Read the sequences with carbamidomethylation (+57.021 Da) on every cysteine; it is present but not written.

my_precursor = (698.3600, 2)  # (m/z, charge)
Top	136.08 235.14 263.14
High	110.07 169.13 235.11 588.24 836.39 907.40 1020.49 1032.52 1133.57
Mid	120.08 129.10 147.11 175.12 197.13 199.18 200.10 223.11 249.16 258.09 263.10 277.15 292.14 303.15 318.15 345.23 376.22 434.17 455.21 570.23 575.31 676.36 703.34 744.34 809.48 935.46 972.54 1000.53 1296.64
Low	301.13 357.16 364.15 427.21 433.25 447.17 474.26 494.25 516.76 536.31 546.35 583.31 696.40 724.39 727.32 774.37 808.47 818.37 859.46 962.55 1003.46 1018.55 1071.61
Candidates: {"VYLLYRPGHYD": "probable"}
Modifications: none | Calculated monoisotopic mass: 1394.6983 Da | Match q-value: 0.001 | Protein match: Ubiquitin thioesterase OTUB1 (Otub1, Q7TQI3) | Location: 257-267 | Precursor neutral mass: 1394.705 Da | Residues whose order the peaks leave open: P7-G8, H9-D11
Annotation: 136.08 is imm Y; 235.14 is a2; 263.14 is b2; 1133.57 is y9; 907.40 is y7; 1020.49 is y8; 110.07 is imm H; 588.24 is y5; 249.16 is YL-CO internal; 376.22 is b3; 277.15 is YL internal; 292.14 is PGH internal; 570.23 is y5-H2O; 434.17 is y3; 1296.64 is y10; 744.34 is y6; 433.25 is LYR internal; 727.32 is y6-NH3; 301.13 is HY internal; 808.47 is b6; 962.55 is b8; 1003.46 is y8-NH3

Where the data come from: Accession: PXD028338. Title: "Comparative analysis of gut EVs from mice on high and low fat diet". Taxonomy: Mus musculus. Experimental condition: material: small intestine-derived extracellular vesicles; treatment: high-fat diet; extract: ultracentrifugation and sucrose cushion EV pellet. Cleavage enzyme: trypsin. The mass spectrometer was Q Exactive HF.